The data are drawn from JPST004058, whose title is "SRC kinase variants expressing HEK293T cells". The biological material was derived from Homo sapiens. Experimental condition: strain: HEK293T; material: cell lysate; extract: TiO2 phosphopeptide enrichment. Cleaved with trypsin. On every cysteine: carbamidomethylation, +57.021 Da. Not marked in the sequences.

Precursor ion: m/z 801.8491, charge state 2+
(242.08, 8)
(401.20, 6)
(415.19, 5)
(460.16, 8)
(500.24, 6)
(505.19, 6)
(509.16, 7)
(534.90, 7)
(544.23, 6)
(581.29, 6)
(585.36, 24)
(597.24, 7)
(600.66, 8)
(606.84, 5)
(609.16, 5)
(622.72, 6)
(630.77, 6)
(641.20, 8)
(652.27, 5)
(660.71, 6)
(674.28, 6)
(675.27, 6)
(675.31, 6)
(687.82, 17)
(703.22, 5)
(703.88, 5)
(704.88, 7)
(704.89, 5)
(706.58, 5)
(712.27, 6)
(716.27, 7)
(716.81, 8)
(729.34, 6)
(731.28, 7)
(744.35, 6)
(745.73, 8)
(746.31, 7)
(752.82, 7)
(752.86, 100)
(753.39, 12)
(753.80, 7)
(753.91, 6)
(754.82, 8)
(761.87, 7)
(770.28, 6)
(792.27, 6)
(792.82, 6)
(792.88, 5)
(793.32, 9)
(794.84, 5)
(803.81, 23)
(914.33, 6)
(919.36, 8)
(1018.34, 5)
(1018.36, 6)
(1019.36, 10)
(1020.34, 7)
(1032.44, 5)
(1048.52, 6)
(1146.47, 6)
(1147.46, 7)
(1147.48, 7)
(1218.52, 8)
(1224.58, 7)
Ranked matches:
  RGS[Phospho]LS[Phospho]NAGDPEIVK: 0.60
  anything else: 0.40
Neutral mass: 1601.684 Da
Peak assignments:
(242.08, 8) ?
(401.20, 6) ?
(415.19, 5) ?
(460.16, 8) ?
(500.24, 6) ?
(505.19, 6) ?
(509.16, 7) ?
(534.90, 7) ?
(544.23, 6) ?
(581.29, 6) ?
(585.36, 24) y5
(597.24, 7) ?
(600.66, 8) ?
(606.84, 5) ?
(609.16, 5) ?
(622.72, 6) b11^2
(630.77, 6) ?
(641.20, 8) ?
(652.27, 5) ?
(660.71, 6) ?
(674.28, 6) ?
(675.27, 6) ?
(675.31, 6) ?
(687.82, 17) ?
(703.22, 5) ?
(703.88, 5) ?
(704.88, 7) ?
(704.89, 5) ?
(706.58, 5) ?
(712.27, 6) ?
(716.27, 7) ?
(716.81, 8) ?
(729.34, 6) ?
(731.28, 7) ?
(744.35, 6) ?
(745.73, 8) ?
(746.31, 7) ?
(752.82, 7) ?
(752.86, 100) p-H3PO4^2
(753.39, 12) ?
(753.80, 7) ?
(753.91, 6) ?
(754.82, 8) ?
(761.87, 7) ?
(770.28, 6) ?
(792.27, 6) ?
(792.82, 6) ?
(792.88, 5) ?
(793.32, 9) p-NH3^2
(794.84, 5) ?
(803.81, 23) ?
(914.33, 6) ?
(919.36, 8) ?
(1018.34, 5) b9
(1018.36, 6) ?
(1019.36, 10) ?
(1020.34, 7) ?
(1032.44, 5) ?
(1048.52, 6) ?
(1146.47, 6) b11-H3PO4
(1147.46, 7) ?
(1147.48, 7) b11-H3PO4 iso1
(1218.52, 8) ?
(1224.58, 7) ?